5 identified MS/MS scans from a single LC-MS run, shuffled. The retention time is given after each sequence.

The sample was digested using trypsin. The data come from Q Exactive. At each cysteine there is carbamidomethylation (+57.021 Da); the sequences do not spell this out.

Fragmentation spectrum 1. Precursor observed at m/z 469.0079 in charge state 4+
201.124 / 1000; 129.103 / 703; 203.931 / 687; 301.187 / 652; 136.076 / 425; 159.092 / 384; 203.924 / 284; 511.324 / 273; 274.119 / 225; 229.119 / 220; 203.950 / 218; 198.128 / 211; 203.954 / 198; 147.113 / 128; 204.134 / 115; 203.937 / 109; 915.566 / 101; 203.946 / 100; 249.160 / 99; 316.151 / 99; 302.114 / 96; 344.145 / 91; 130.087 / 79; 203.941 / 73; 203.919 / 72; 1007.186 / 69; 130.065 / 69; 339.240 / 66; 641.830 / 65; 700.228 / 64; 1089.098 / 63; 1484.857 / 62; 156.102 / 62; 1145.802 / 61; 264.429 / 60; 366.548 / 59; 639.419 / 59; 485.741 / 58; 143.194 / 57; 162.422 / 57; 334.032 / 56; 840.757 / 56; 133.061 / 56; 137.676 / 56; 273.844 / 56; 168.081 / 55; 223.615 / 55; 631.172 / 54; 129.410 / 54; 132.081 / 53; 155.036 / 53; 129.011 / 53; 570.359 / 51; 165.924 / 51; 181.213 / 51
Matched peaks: y1 +K = 147.113, y2 +G = 204.134, y3 +P = 301.187, y5 +PL = 511.324, y6 +K = 639.419, y8 +YL = 915.566, b2 +DI = 229.119, b3 +D = 344.145, y1-H2O = 129.103, y1-NH3 = 130.087, a2 = 201.124, a3 = 316.151, int(DW-CO) = 274.119, int(DW) = 302.114, int(LKP) = 339.240, imm Y = 136.076, imm W = 159.092
Shortlist:
1. DIDWLSDIYLKPLPGK (confident, 99%)
RT: 96.3 min

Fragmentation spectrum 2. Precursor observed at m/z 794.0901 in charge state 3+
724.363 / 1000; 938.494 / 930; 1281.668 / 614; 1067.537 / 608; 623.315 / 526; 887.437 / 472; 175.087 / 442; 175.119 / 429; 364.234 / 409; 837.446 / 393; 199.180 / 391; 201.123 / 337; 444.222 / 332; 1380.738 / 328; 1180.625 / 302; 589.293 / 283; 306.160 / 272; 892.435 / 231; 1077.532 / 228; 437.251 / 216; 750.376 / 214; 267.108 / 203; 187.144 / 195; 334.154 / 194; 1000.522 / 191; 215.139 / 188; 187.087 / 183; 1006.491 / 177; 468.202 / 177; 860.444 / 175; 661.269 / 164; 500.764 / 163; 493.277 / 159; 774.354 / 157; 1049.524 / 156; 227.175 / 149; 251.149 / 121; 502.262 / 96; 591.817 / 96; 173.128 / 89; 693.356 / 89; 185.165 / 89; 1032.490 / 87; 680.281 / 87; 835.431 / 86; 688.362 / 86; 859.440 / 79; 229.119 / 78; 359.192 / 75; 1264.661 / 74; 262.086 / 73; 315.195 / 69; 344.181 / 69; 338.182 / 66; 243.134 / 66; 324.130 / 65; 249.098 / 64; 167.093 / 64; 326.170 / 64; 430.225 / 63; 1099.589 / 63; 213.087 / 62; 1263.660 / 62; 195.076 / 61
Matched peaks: y1 +R = 175.119, y2 +Y = 338.182, y3 +V = 437.251, y5 +GE = 623.315, y6 +T = 724.363, y7 +L = 837.446, y8 +T = 938.494, y9 +E = 1067.537, y10 +L = 1180.625, y11 +T = 1281.668, y12 +V = 1380.738, b2 +IL = 227.175, b3 +H = 364.234, b4 +E = 493.277, b6 +AE = 693.356, b7 +G = 750.376, b8 +H = 887.437, b8²⁺ = 444.222, b9 +I = 1000.522, b9²⁺ = 500.764, b10 +V = 1099.589, y9-H2O = 1049.524, y11-H2O = 1263.660, b11-H2O²⁺ = 591.817, a2 = 199.180, a8 = 859.440, int(VT-CO) = 173.128, int(TL-CO) = 187.144, int(VT) = 201.123, int(TL) = 215.139, int(EV) = 229.119, int(LE) = 243.134, int(HE-H2O) = 249.098, int(LH) = 251.149, int(HE) = 267.108, int(EGH) = 324.130, int(TLE-H2O) = 326.170, int(TLE) = 344.181, y11-H2O+i = 1264.661
Shortlist:
1. ILHEAEGHIVTLETLTGEVYR (confident, 99%)
RT: 77.4 min

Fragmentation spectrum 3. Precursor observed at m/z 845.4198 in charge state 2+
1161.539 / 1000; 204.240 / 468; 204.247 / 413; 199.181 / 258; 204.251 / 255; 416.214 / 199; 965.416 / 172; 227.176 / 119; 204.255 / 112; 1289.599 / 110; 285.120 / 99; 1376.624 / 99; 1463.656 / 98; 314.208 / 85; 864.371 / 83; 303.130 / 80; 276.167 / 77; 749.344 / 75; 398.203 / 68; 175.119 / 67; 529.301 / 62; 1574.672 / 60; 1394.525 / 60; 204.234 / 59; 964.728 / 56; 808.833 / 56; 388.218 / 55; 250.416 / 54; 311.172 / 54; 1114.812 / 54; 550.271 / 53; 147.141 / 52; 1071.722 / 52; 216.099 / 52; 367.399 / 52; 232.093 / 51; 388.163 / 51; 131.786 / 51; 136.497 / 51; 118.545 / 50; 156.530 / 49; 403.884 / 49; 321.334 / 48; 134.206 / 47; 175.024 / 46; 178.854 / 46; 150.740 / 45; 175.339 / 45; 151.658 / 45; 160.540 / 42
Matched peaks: y1 +R = 175.119, y2 +T = 276.167, y6 = 749.344, y7 +D = 864.371, y8 +T = 965.416, y10 +PV = 1161.539, y12 +GA = 1289.599, y13 +S = 1376.624, y14 +S = 1463.656, b2 +IL = 227.176, b3 +S = 314.208, b6 +SGA = 529.301, a2 = 199.181, int(QS) = 216.099, int(SSG) = 232.093, int(SSGA) = 303.130
Shortlist:
1. ILSSGAPVTDQSEETR (confident, 99%)
RT: 41.4 min

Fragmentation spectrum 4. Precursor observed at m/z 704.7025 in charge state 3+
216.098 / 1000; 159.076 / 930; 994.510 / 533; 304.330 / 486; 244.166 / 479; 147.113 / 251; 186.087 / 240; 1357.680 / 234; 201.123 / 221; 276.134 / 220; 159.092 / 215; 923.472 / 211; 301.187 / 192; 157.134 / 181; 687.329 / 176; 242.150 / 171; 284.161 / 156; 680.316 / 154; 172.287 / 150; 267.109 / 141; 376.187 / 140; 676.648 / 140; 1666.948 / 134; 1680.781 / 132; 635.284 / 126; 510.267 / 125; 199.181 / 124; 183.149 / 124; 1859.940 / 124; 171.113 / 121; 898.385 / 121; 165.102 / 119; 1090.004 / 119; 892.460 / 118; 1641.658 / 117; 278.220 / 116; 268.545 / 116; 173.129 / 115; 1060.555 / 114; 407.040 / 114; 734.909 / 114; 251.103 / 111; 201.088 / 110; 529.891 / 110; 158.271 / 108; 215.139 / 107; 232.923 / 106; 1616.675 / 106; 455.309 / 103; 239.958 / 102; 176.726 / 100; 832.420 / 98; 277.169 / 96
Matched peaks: y1 +K = 147.113, y2 +P = 244.166, y4 +HE = 510.267, y7 +WNL = 923.472, y8 +A = 994.510, y11 +TYV = 1357.680, y15²⁺ = 892.460, b2 +SA = 159.076, b3 +G = 216.098, int(GL) = 171.113, int(NA) = 186.087, int(LQ) = 242.150, int(HE) = 267.109, imm W = 159.092
Shortlist:
1. SAGLNALQTYVAWNLHEPK (confident, 99%)
RT: 86.8 min

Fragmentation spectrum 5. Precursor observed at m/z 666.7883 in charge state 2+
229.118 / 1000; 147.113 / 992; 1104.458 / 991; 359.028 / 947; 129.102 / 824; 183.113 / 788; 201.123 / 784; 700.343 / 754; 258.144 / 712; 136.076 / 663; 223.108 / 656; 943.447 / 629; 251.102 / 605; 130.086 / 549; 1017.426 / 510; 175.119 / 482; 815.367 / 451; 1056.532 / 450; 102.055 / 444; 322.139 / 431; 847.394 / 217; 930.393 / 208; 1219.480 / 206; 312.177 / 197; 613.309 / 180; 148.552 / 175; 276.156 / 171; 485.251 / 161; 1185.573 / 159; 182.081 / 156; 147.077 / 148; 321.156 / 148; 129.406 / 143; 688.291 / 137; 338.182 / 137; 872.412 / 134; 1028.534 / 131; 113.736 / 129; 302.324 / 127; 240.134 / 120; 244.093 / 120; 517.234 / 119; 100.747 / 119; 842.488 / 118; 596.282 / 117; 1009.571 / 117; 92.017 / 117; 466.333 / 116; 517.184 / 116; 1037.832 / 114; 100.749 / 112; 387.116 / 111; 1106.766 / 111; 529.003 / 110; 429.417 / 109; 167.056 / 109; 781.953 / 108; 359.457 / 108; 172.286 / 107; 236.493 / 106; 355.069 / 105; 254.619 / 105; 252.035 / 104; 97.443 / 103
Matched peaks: y1 +R = 175.119, y2 +Y = 338.182, y3 +F = 485.251, y4 +Q = 613.309, y5 +S = 700.343, y6 +D = 815.367, y7 +D = 930.393, y8 +S = 1017.426, y9 +S = 1104.458, y10 +D = 1219.480, b2 +LD = 229.118, y2-NH3 = 321.156, y4-NH3 = 596.282, a2 = 201.123, imm Y = 136.076
Shortlist:
1. LDSSDDSQFYR (confident, 99%)
RT: 45.3 min